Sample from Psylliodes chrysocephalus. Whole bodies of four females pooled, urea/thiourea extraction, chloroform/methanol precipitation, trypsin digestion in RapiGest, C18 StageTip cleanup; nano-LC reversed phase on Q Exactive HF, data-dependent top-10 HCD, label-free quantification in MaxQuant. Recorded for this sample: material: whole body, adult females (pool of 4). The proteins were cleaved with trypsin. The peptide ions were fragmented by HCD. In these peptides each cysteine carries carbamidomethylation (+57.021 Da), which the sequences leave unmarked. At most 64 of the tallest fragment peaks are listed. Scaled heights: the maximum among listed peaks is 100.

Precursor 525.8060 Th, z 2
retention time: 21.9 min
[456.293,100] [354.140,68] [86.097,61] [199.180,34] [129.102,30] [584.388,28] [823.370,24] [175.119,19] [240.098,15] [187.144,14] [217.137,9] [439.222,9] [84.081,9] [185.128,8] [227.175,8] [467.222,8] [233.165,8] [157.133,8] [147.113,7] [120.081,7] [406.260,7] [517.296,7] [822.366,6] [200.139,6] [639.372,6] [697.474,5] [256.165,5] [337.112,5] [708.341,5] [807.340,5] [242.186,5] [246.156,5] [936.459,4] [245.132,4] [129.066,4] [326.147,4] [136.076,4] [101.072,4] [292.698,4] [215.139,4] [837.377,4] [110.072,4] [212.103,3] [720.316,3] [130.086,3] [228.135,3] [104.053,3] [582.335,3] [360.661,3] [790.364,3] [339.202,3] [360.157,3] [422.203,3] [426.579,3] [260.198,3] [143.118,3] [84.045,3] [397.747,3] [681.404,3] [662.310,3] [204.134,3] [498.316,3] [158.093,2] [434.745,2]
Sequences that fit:
  [Gln->pyro-Glu]-QQNLKPLAR (prob. 99%)
Modified residues: cyclisation to pyroglutamate on the N-terminus
Elemental formula: C46H79N15O13
Calculated monoisotopic mass: 1049.5982 Da
Share of listed intensity explained: 60%
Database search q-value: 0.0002
Species: Psylliodes chrysocephalus
Neutral mass: 1049.597 Da
Residues whose order the peaks leave open: Q1-Q2, P6-L7
Fragment ions:
456.29	y(4)
354.14	b(3)
86.10	L/I immonium
584.39	y(5)
175.12	y(1)
240.10	b(2)
84.08	K-NH3 immonium
185.13	internal LA
467.22	b(4)
157.13	internal LA-CO
406.26	y(7)^2
517.30	precursor-NH3^2
200.14	internal NL-CO
697.47	y(6)
337.11	b(3)-NH3
242.19	internal LK
246.16	y(2)
326.15	a(3)
101.07	Q immonium
292.70	y(5)^2
212.10	a(2)
228.14	internal NL
84.05	a(1)
397.75	y(7)-NH3^2
158.09	y(1)-NH3